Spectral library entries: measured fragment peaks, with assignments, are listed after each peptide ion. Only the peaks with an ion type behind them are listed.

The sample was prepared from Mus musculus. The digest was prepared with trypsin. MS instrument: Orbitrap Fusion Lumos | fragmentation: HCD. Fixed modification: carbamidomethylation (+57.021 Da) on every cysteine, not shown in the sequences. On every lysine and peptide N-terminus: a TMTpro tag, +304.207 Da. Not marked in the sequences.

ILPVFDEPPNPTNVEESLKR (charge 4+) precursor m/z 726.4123
102.0550 (3) [imm. E]
120.0809 (24) [imm. F]
169.1337 (5) [internal PV-CO]
175.1191 (5) [y1]
184.1080 (6) [internal PN-CO]
195.1127 (2) [internal PP]
197.1290 (4) [internal PV]
199.1081 (2) [internal PT]
209.0919 (1) [internal EP-H2O]
212.1031 (14) [internal PN]
227.1021 (2) [internal EP]
235.1081 (4) [internal FD-CO]
245.0772 (9) [internal DE]
263.1030 (12) [internal FD]
305.2147 (5) [whole tag]
309.1560 (14) [internal PPN]
313.1507 (2) [internal NPT]
342.1301 (1) [internal DEP]
344.1973 (2) [internal PVF]
374.1351 (1) [internal FDE-H2O]
390.3037 (8) [a1]
392.1456 (5) [internal FDE]
404.2719 (3) [y4++]
418.2989 (40) [b1]
459.2241 (15) [internal PVFD]
468.7939 (4) [y5++]
492.9501 (5) [y10+++]
503.3877 (3) [a2]
531.3831 (100) [b2]
533.3155 (4) [y6++]
563.3158 (8) [y12+++]
582.8516 (4) [y7++]
588.2678 (2) [internal PVFDE]
595.6665 (90) [y13+++]
628.4359 (5) [b3]
639.8724 (7) [y8++]
690.3943 (7) [y9++]
729.9156 (4) [y10-H2O++]
738.9216 (72) [y10++]
787.4325 (4) [y11-NH3++]
795.9429 (20) [y11++]
807.5387 (3) [y4]
835.4653 (2) [y12-H2O++]
835.9590 (5) [y12-NH3++]
844.4697 (59) [y12++]
846.5779 (2) [a5]
874.5735 (7) [b5]
883.9882 (2) [y13-H2O++]
884.4826 (6) [y13-NH3++]
892.9963 (61) [y13++]
936.5829 (2) [y5]
948.5126 (3) [y14-H2O++]
989.6012 (17) [b6]
1015.0303 (2) [y15++]
1065.6235 (4) [y6]
1090.6495 (5) [a7]
1118.6428 (28) [b7]
1164.6899 (2) [y7]
1278.7407 (3) [y8]
1379.7758 (2) [y9]
1476.8359 (8) [y10]
Certainty: confident, 99%